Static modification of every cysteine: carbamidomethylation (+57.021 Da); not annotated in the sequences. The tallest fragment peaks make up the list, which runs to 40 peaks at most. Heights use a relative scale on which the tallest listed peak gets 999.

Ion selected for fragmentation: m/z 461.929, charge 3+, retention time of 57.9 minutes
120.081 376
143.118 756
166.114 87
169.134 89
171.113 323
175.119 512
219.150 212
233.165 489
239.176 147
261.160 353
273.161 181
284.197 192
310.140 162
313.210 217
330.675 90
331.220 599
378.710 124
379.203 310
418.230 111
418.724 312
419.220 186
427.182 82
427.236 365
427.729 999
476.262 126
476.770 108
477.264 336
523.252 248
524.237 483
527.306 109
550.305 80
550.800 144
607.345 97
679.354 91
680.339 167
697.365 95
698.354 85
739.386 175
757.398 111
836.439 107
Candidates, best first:
#1 GLLFVPPN[+0.9840]VDRR - 0.99
Modifications: deamidation on N8
Theoretical neutral mass: 1382.7670 Da
Matched intensity: 79%
Backbone bonds with an ion: 9 of 11
From protein: Leucine-rich repeat and fibronectin type-III domain-containing protein 4 (LRFN4, Q6PJG9)
Position in protein: 38-49
Taxon: Homo sapiens
Precursor neutral mass: 1382.765 Da
Order not fixed by the main ion series: G1-L2, V9-D10
Peak annotations: 427.729 -> y7^2, 143.118 -> a2, 331.220 -> y2, 175.119 -> y1, 233.165 -> int. LF-CO, 524.237 -> int. PPN[+0.9840]VD, 120.081 -> imm F, 261.160 -> int. LF, 477.264 -> y8^2, 171.113 -> b2, 418.724 -> y7-H2O^2, 379.203 -> y6^2, 313.210 -> y2-H2O, 284.197 -> b3, 273.161 -> y4^2, 739.386 -> y6-H2O, 680.339 -> int. PPN[+0.9840]VDR, 310.140 -> int. PPN[+0.9840], 550.800 -> y9^2, 757.398 -> y6, 527.306 -> y4-H2O, 836.439 -> y7-H2O, 607.345 -> y10^2, 330.675 -> y5^2, 166.114 -> y2^2, 427.182 -> int. PN[+0.9840]VD

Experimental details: Derived from Homo sapiens. Proteins were digested with trypsin. Precursors were fragmented using HCD.